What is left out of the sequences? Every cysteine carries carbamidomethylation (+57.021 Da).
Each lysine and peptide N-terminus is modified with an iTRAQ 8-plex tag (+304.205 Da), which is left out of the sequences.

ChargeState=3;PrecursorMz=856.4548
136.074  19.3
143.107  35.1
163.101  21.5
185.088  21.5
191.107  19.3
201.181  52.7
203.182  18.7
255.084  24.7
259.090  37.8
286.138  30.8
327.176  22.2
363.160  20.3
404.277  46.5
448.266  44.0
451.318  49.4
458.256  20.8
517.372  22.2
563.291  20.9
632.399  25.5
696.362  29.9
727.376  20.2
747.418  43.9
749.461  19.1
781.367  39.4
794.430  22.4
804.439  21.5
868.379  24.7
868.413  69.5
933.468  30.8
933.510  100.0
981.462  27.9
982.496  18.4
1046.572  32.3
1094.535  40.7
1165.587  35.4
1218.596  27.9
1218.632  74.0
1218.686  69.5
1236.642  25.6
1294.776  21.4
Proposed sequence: VLDN[Deamidated]GEIDGIAALISSMDATTR, confident
Intensity explained: 36%
Cleavages seen: 13 of 21
Identified fragments:
868.38	y(8)
981.46	y(9)
1094.54	y(10)
1165.59	y(11)
1236.64	y(12)
404.28	b(1)
517.37	b(2)
632.40	b(3)
747.42	b(4)
804.44	b(5)
933.47	b(6)
1046.57	b(7)
1218.63	b(9)
286.14	int(IDG)

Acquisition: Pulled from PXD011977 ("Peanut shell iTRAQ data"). The sample was taken from Arachis hypogaea. Experimental condition: run type: fraction series; material: shell; extract: high-pH reversed-phase peptide fraction; itraq channels: mixed treatment conditions. The proteins underwent trypsin digestion. Instrument used: TripleTOF 5600.